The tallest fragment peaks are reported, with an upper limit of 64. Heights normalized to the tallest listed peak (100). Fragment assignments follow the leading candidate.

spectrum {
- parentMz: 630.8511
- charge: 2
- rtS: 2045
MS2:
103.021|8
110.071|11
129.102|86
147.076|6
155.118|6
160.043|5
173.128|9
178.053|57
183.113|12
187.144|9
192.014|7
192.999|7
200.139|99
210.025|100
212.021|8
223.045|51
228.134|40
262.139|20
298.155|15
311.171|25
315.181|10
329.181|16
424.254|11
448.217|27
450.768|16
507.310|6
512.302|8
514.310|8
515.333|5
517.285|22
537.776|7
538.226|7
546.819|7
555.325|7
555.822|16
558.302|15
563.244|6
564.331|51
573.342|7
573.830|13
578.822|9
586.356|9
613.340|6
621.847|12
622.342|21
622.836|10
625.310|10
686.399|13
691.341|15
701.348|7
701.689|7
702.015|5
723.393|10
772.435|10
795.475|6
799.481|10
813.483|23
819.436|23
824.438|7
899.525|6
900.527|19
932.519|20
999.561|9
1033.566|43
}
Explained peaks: [(262.139, "y2 +KD"), (448.217, "y3 +W"), (563.244, "y4 +D"), (691.341, "y5 +K"), (819.436, "y6 +K"), (932.519, "y7 +I"), (1033.566, "y8 +T"), (517.285, "y8 2+"), (573.830, "y9 2+ +L"), (228.134, "b2 +NL"), (329.181, "b3 +T"), (813.483, "b7"), (999.561, "b8 +W"), (564.331, "b9 2+ +K"), (311.171, "b3-H2O"), (424.254, "b4-H2O"), (795.475, "b7-H2O"), (555.325, "b9-H2O 2+"), (555.822, "b9-NH3 2+"), (200.139, "a2"), (621.847, "prec-H2O 2+"), (622.342, "prec-NH3 2+"), (315.181, "internal-WK"), (558.302, "internal-KKDW")]
Peptide: NLTIKKDWKD (confidence 99%)
Mods: none
Chemical formula: C57H93N15O17
Calculated mass: 1259.6874 Da
Explained intensity: 48%
Bonds covered: 9 of 9
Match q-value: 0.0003
Protein's organism: Homo sapiens
Residues whose order the peaks leave open: none

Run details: The specimen is from Homo sapiens. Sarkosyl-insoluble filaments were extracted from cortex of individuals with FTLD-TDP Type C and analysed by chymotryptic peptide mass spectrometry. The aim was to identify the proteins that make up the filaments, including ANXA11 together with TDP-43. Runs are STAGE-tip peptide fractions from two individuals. Recorded for this sample: material: prefrontal cortex, sarkosyl-insoluble filament extract; clinical group: FTLD-TDP type C; extract: sarkosyl-insoluble, chymotrypsin digest; fraction: 2. Proteins were cut into peptides with chymotrypsin. Setup: Q Exactive Plus, HCD.